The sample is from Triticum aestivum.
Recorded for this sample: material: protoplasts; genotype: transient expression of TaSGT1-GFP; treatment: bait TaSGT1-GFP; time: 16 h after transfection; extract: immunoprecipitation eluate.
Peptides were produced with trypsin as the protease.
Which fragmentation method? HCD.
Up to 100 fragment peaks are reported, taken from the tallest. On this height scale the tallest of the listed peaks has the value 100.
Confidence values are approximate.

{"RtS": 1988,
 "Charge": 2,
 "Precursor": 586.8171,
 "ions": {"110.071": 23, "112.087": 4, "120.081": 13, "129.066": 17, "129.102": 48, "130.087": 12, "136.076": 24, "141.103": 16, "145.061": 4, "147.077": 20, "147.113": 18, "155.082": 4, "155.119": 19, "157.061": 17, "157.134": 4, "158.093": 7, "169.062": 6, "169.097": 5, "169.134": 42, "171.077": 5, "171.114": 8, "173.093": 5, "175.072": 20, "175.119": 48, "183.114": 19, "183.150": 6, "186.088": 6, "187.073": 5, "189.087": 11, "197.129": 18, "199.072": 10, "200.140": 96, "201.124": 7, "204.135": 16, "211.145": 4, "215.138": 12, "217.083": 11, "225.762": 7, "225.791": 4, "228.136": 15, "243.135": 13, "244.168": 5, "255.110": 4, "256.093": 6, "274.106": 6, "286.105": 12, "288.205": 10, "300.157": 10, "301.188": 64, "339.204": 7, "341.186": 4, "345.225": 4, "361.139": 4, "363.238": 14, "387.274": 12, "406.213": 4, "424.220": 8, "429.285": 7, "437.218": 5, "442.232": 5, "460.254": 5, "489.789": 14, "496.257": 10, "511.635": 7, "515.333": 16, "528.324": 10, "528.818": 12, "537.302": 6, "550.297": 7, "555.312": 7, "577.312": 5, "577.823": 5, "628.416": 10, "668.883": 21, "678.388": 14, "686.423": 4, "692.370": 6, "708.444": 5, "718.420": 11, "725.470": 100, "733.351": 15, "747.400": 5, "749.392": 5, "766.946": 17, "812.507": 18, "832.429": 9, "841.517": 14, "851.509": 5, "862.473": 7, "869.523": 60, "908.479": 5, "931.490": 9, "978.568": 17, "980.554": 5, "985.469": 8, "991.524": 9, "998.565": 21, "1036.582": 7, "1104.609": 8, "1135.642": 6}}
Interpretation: SSEGSPLQVIR
How sure: very strong, 99%
Theoretical neutral mass: 1171.6197 Da
Precursor error: -0.0 ppm
Peak identities: 112.087 -> immonium R-NH3, 147.077 -> a2, 157.061 -> b2-H2O, 158.093 -> y1-NH3, 175.072 -> b2, 175.119 -> y1, 256.093 -> int. SEG-H2O, 274.106 -> int. SEG, 286.105 -> b3-H2O, 288.205 -> y2, 339.204 -> int. PLQ, 361.139 -> b4, 363.238 -> y6++, 387.274 -> y3, 515.333 -> y4, 628.416 -> y5, 708.444 -> y6-NH3, 725.470 -> y6, 812.507 -> y7, 851.509 -> y8-H2O, 869.523 -> y8, 980.554 -> y9-H2O, 998.565 -> y9
Probable co-eluting peptide: EIVVSADDGIR/2 at m/z 587.31, with 243.135 -> b2, 345.225 -> y3, 460.254 -> y4, 733.351 -> y7, 931.490 -> y9